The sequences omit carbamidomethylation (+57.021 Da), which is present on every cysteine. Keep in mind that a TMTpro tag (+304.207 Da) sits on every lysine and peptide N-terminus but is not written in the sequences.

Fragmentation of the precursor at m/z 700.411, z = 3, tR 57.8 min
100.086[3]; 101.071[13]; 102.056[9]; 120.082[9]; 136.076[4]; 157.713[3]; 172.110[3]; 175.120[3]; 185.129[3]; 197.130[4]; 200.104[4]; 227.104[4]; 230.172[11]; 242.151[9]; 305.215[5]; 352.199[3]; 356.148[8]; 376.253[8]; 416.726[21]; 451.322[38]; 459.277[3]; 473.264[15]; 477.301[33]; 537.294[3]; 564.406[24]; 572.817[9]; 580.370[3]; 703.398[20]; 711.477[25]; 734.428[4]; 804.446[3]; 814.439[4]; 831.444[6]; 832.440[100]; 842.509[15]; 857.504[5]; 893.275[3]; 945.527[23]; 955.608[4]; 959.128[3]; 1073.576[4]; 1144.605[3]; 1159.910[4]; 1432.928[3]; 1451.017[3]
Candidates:
1) ATPEEIQALMFLK	0.99
Molecular formula: C84[13C]14H161N17[15N]4O26S; Calculated mass: 2098.1993 Da; Precursor neutral mass: 2098.211 Da; Stretches of unproven order: P3-E4
Interpreted peaks:
101.07,Imm-Q
102.06,Imm-E
120.08,Imm-F
172.11,internal QA-28
185.13,internal AL
200.10,internal QA
227.10,internal PE
242.15,internal IQ
305.22,cleaved tag
356.15,internal PEE
376.25,b1
451.32,y1
477.30,b2
564.41,y2
703.40,b4
711.48,y3
804.45,a5
832.44,b5
842.51,y4
945.53,b6
955.61,y5
1073.58,b7

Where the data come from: Biological source: Mus musculus. Sample conditions: material: medial prefrontal cortex. For digestion, trypsin was used. Measurements were performed with Orbitrap Fusion Lumos as the instrument.